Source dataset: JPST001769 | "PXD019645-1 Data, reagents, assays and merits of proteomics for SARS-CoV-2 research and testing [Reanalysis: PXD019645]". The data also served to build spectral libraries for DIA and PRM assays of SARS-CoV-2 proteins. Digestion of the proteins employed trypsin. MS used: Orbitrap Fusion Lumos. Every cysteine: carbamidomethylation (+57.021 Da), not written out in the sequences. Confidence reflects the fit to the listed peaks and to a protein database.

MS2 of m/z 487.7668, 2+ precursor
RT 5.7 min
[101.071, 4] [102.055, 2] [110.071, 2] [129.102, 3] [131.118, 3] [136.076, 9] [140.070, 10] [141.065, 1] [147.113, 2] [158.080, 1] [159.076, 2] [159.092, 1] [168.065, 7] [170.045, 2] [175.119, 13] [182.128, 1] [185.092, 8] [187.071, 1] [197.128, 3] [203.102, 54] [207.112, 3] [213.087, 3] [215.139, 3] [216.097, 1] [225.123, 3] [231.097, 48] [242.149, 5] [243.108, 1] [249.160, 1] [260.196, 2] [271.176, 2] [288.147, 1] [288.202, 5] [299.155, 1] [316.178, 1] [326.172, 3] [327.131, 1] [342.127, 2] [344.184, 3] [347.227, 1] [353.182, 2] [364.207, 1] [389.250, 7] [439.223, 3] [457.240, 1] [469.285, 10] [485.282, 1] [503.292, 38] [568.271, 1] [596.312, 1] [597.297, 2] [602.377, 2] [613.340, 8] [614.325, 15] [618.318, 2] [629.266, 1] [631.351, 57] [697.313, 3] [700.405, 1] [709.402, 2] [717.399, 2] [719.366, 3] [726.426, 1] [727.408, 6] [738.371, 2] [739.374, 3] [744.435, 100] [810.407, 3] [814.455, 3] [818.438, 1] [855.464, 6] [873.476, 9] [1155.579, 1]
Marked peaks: 175.119 y1 +R, 288.202 y2 +L, 389.250 y3 +T, 503.292 y4 +N, 631.351 y5 +Q, 316.178 y5 2+, 744.435 y6 +L, 873.476 y7 +E, 231.097 b2 +TE, 344.184 b3 +L, 271.176 y2-NH3, 485.282 y4-H2O, 613.340 y5-H2O, 614.325 y5-NH3, 726.426 y6-H2O, 727.408 y6-NH3, 364.207 y6-NH3 2+, 855.464 y7-H2O, 213.087 b2-H2O, 326.172 b3-H2O, 568.271 b5-H2O, 203.102 a2, 197.128 int. TL-H2O, 215.139 int. TL, 216.097 int. NT, 242.149 int. LQ, 243.108 int. QN, 457.240 int. LQNT, 101.071 immonium Q, 102.055 immonium E
Plausible peptides: {"TELQNTLR": "very high"}
PTMs: none
Calculated mass: 973.5193 Da
Precursor mass error: -0.2 ppm
Explained intensity: 78%
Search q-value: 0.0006
Residues whose order the peaks leave open: none